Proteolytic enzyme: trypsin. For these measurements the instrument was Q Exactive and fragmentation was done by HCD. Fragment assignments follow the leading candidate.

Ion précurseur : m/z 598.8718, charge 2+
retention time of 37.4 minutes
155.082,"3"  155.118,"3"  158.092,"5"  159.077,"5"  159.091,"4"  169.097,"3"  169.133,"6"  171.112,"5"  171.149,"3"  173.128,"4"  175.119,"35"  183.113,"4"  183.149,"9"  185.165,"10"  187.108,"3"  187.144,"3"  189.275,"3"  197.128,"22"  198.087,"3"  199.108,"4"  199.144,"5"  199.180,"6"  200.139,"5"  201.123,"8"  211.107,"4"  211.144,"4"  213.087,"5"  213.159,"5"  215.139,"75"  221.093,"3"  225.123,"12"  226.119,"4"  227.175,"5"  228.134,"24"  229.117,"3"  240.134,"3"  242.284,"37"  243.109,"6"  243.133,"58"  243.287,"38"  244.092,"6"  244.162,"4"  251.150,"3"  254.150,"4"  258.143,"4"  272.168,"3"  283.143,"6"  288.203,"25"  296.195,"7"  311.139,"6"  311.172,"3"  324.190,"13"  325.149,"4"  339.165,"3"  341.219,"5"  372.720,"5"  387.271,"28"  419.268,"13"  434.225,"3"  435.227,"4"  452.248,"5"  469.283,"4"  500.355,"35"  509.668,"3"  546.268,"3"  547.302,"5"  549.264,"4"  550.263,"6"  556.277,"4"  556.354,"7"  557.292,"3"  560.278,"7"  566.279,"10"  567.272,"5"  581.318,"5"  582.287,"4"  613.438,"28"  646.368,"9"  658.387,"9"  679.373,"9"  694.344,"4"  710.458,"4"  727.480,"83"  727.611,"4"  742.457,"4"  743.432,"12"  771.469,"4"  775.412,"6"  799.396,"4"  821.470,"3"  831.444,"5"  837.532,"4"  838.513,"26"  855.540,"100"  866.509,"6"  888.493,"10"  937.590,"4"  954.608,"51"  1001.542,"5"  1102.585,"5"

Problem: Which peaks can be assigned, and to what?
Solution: {"y7+": 855.540, "y6+": 727.480, "a2+": 215.139, "b2+": 243.133, "y8+": 954.608, "y1+": 175.119, "y4+": 500.355, "y3+": 387.271, "y5+": 613.438, "y7-NH3+": 838.513, "y2+": 288.203, "internal VQ": 228.134, "b3-H2O+": 324.190, "b2-H2O+": 225.123, "internal LV-CO": 185.165, "b6-H2O+": 679.373, "internal QN": 243.109, "internal LL-CO": 199.180, "internal LL": 227.175, "internal LVQ": 341.219, "b5-NH3+": 567.272, "internal VQ-CO": 200.139, "b4-H2O+": 452.248, "internal LV": 213.159, "y1-NH3+": 158.092, "y6-NH3+": 710.458, "y8-NH3+": 937.590}

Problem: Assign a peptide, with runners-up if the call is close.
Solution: ELVQNLLVLR [99%]

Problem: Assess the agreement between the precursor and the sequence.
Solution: Calculation gives m/z 598.8717, hence an error of +0.2 ppm.